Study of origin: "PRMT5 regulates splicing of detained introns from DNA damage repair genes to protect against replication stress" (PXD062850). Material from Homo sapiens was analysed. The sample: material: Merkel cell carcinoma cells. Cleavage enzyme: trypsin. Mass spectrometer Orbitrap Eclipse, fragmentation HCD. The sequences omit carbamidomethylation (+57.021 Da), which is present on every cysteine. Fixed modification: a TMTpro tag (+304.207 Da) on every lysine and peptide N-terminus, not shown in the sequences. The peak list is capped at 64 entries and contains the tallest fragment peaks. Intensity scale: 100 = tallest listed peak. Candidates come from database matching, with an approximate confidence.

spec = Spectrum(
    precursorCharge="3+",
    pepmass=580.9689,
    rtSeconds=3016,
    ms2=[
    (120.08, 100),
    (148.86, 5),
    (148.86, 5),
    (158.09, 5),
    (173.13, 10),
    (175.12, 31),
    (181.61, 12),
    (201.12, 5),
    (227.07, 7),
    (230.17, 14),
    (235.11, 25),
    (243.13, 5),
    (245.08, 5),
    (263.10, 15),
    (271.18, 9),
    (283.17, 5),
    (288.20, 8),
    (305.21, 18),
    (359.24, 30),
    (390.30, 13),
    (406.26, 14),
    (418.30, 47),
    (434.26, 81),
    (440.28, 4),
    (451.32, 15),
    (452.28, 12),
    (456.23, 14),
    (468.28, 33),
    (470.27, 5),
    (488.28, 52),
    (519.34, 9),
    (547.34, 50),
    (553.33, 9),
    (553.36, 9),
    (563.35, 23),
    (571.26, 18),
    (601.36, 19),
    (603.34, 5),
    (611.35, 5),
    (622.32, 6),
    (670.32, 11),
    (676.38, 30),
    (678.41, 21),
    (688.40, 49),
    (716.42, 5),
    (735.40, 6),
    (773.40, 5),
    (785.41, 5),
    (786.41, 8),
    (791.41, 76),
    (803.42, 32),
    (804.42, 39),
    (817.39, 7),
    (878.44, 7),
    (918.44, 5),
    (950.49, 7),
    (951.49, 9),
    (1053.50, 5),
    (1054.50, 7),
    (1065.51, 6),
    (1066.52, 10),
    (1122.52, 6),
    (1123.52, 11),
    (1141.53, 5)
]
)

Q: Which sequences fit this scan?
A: EIEDFDSLEALR, firm

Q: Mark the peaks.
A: 175.12 y1; 288.20 y2; 359.24 y3; 488.28 y4; 601.36 y5; 688.40 y6; 803.42 y7; 950.49 y8; 1065.51 y9; 434.26 b1; 547.34 b2; 676.38 b3; 791.41 b4; 1053.50 b6; 158.09 y1-NH3; 271.18 y2-NH3; 470.27 y4-H2O; 785.41 y7-H2O; 773.40 b4-H2O; 1122.52 b7-H2O; 406.26 a1; 519.34 a2; 173.13 int SL-CO; 201.12 int SL; 227.07 int ED-H2O; 235.11 int DF-CO; 243.13 int IE; 245.08 int ED; 263.10 int DF; 120.08 imm F; 305.21 intact tag; 1054.50 b6 iso1

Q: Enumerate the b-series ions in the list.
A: b1, b2, b3, b4 and b6.

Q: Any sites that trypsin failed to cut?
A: No site was missed.